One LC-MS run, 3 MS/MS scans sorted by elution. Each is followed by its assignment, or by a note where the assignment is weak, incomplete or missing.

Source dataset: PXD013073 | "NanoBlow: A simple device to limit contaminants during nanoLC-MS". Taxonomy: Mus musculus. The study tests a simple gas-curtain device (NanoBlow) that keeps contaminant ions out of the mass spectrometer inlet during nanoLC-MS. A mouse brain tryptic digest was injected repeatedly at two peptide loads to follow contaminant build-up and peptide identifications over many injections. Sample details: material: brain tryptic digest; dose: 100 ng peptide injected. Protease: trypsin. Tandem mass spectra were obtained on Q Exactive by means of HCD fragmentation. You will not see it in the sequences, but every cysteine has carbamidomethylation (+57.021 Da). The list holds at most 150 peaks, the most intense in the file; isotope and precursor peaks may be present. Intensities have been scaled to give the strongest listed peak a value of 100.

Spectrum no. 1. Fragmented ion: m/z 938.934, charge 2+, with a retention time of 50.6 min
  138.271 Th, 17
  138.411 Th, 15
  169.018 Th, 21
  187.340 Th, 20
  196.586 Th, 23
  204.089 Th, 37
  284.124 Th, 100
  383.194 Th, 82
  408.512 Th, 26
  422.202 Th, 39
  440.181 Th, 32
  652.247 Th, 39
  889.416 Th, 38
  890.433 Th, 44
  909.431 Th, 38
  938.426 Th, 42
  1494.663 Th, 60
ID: DPAVLRYM[Oxidation]FCSM[Oxidation]AQR
Estimated probability: 60%
Runners-up: another sequence or form 40%
Explained peaks:
ion	m/z
b3	284.124
b4	383.194
y11	1494.663

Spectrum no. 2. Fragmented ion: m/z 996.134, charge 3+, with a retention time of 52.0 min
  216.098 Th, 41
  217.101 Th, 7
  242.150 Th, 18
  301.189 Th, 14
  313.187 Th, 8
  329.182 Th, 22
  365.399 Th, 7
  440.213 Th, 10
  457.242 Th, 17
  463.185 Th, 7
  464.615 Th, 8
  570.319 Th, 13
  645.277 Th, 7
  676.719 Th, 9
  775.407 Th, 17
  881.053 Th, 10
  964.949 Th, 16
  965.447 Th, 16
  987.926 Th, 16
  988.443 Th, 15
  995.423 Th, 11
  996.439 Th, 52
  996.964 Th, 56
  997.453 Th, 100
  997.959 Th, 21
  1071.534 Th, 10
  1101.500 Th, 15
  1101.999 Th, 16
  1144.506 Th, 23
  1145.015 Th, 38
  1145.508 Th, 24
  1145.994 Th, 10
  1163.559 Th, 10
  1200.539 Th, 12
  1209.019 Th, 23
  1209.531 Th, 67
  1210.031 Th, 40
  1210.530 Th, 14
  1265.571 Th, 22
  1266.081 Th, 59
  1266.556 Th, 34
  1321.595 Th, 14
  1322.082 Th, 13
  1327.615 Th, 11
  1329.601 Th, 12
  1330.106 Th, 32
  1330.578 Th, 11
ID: SGALQIESSEETDQGKYECVATNSAGVR
Estimated probability: 90%
Runners-up: n/a
Formula: C121H196N36O50S
Bond coverage: 7 of 27
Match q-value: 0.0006
Organism: Mus musculus
Explained peaks:
ion	m/z
b3	216.098
b3 M+1	217.101
int. GAL	242.150
a4	301.189
int. ALQ	313.187
b4	329.182
b5-NH3	440.213
b5	457.242
b6	570.319
y8	775.407
y21++	1144.506
y21++ M+1	1145.015
y21++ M+2	1145.508
y11	1163.559
y22++	1209.019
y23++	1265.571
y23++ M+1	1266.081
y24++	1329.601
y24++ M+1	1330.106
b13-NH3	1330.578

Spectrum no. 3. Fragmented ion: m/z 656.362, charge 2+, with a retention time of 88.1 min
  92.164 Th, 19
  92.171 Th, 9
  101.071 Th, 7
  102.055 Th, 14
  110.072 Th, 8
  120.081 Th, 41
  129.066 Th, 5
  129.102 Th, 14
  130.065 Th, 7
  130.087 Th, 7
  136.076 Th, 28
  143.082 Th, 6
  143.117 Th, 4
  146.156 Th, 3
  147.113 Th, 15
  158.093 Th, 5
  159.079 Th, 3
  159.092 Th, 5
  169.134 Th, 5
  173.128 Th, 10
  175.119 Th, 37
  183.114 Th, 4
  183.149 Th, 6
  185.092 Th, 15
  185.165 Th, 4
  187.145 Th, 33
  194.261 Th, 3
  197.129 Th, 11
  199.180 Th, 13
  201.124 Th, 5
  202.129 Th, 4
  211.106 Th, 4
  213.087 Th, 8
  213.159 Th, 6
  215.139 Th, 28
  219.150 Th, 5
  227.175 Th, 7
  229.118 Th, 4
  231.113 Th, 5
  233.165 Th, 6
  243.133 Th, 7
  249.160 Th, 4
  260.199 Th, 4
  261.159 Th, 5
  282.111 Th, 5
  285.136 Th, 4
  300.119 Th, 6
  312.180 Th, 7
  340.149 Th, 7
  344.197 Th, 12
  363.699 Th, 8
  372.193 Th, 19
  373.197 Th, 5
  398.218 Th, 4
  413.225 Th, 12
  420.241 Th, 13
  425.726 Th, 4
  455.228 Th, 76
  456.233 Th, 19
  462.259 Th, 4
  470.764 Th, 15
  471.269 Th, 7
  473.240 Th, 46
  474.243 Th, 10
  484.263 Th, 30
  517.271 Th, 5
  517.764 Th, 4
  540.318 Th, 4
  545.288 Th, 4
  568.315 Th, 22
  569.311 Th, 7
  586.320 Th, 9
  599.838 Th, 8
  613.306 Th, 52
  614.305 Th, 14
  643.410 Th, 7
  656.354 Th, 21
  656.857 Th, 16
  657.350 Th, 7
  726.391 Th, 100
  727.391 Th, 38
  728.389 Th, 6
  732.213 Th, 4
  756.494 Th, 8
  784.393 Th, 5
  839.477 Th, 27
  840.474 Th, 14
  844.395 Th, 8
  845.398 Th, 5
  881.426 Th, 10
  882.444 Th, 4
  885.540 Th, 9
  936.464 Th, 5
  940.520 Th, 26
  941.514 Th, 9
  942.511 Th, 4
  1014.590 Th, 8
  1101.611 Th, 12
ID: [Gln->pyro-Glu]-QFITILEATHR
Estimated probability: 99%
Runners-up: n/a
Formula: C60H94N16O17
Bond coverage: 8 of 10
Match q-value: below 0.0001
Organism: Mus musculus
Explained peaks:
ion	m/z
imm. Q	101.071
imm. E	102.055
imm. H	110.072
imm. F	120.081
y1-NH3	158.093
y1	175.119
int. IT-CO	187.145
int. IT-H2O	197.129
int. IL-CO	199.180
int. IT	215.139
int. IL	227.175
a2	231.113
int. FI-CO	233.165
int. LE	243.133
int. FI	261.159
y2	312.180
a3	344.197
y6++	363.699
b3	372.193
b3 M+1	373.197
y3	413.225
y7++	420.241
b4-H2O	455.228
b4-H2O M+1	456.233
y8++	470.764
y8++ M+1	471.269
b4	473.240
b4 M+1	474.243
y4	484.263
b5-H2O	568.315
b5	586.320
y5	613.306
y5 M+1	614.305
parent++	656.354
parent++ M+1	656.857
y6	726.391
y6 M+1	727.391
y6 M+2	728.389
y7	839.477
y7 M+1	840.474
y8	940.520